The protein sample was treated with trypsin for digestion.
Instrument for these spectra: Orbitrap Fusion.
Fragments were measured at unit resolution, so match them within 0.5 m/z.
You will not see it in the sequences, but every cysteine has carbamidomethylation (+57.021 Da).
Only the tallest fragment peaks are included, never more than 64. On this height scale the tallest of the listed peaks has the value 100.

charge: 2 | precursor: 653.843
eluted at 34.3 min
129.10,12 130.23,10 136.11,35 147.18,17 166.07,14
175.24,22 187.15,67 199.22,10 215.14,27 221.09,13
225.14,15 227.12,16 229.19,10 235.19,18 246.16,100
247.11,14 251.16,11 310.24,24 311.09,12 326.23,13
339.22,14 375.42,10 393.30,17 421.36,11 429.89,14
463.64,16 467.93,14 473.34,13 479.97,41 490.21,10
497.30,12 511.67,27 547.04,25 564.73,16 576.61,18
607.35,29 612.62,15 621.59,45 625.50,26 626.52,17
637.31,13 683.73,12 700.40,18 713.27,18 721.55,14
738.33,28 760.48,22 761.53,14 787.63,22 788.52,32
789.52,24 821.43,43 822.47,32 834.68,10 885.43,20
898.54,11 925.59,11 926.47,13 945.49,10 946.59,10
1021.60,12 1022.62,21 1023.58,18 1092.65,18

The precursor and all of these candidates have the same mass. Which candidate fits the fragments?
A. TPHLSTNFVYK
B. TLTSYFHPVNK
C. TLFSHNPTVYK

C - TLFSHNPTVYK.

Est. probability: 99%
Peak assignments: 129.10 y1-H2O, 136.11 immonium Y, 147.18 y1, 187.15 a2, 215.14 b2, 310.24 y2, 429.89 y7 2+, 473.34 y8 2+, 547.04 y9 2+, 607.35 y5, 700.40 b6, 721.55 y6, 898.54 b8, 945.49 y8, 1092.65 y9